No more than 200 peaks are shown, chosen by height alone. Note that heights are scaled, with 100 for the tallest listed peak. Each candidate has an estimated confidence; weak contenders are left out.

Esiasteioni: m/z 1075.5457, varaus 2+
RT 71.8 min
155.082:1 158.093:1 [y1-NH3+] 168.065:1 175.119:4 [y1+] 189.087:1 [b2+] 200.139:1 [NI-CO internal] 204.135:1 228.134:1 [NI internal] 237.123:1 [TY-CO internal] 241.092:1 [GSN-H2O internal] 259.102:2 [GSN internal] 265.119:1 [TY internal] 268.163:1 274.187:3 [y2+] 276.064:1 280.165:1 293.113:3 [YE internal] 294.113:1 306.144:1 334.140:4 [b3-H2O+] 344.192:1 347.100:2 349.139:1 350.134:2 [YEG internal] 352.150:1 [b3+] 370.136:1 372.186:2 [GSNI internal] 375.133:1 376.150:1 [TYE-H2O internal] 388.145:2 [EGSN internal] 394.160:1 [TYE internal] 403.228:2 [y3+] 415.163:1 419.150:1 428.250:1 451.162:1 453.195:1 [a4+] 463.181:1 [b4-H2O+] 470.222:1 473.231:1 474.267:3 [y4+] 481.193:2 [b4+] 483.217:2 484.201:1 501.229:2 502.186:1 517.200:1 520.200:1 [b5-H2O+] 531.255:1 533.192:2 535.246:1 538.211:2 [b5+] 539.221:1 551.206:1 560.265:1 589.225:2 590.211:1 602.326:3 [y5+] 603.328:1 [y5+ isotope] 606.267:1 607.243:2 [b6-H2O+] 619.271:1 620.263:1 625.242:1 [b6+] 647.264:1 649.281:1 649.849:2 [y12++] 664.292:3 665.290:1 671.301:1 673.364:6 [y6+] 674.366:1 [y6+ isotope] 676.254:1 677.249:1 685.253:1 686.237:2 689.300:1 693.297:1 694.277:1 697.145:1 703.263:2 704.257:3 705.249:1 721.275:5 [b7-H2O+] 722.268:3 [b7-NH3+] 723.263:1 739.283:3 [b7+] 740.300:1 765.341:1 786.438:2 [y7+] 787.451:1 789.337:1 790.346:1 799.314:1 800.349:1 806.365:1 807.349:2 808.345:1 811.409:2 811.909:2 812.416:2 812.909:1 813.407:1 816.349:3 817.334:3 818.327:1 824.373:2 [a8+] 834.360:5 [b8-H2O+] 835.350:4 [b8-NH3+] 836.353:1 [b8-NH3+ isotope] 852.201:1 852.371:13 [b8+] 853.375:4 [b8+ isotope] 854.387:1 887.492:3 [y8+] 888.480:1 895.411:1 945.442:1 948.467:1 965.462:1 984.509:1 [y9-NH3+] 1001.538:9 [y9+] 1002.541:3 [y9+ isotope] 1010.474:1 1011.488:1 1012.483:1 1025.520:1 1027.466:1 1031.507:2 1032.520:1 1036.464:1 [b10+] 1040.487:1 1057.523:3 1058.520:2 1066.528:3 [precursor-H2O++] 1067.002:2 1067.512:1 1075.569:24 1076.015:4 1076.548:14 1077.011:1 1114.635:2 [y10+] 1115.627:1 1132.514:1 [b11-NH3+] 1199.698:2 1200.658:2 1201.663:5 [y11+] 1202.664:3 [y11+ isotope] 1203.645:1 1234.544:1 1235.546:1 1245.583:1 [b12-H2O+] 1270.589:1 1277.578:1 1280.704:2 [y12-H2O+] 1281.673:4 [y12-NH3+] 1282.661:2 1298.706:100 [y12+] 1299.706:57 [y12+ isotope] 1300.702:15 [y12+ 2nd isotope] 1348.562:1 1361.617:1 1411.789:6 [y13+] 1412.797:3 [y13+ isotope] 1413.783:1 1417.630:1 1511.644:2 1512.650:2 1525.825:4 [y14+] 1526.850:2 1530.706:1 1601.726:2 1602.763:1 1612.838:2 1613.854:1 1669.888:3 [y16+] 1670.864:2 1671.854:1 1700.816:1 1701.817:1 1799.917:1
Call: STYEGSNIPSINTLAQAEVR
Certainty: 90%
Lower-ranked matches: none
Modifications: none | Theoretical neutral mass: 2149.0651 Da | Error: +5.4 ppm | Bonds covered: 18 of 19 | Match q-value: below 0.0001 | Protein: Hepatocyte nuclear factor 4-gamma (Hnf4g, Q9WUU6) | Taxon: Mus musculus | Residues the ladder does not order: S1-T2

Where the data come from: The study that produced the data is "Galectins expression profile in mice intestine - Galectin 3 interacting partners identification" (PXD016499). The sample originates from Mus musculus. Experimental condition: strain: C57BL/6; material: jejunum enterocytes. Digestion of the proteins employed trypsin. Peptides were fragmented with HCD.